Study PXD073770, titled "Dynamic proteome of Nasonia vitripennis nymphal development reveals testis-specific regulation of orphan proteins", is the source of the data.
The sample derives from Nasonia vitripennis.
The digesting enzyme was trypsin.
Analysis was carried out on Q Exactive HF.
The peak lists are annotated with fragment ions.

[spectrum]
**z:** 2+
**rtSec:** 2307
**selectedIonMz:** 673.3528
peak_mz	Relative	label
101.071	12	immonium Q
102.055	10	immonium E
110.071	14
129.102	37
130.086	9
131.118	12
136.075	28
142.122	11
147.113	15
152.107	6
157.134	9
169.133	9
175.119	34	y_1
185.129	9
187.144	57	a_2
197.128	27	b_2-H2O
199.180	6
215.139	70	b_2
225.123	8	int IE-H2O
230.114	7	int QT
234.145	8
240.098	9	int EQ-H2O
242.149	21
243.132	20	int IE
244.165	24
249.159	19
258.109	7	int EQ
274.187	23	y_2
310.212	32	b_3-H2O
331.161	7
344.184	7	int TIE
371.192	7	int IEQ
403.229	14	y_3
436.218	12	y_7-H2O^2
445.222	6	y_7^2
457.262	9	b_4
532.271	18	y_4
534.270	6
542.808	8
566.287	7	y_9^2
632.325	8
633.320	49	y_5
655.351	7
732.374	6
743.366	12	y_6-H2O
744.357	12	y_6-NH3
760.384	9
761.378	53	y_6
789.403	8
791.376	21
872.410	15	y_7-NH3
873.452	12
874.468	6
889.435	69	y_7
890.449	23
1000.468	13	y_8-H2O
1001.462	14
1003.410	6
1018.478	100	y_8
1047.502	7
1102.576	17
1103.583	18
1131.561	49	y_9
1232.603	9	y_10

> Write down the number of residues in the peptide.
Its length is 11 residues.

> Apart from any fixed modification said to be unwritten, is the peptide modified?
No reportable modification.

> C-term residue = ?
The residue is arginine (R).

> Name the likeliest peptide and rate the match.
#1 LTIEQQTEEVR [very high, 99%]

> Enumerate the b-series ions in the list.
b2 and b4.

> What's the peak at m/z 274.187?
m/z 274.187 is assigned as y_2, that is, the last 2 residues (VR), charge 1+.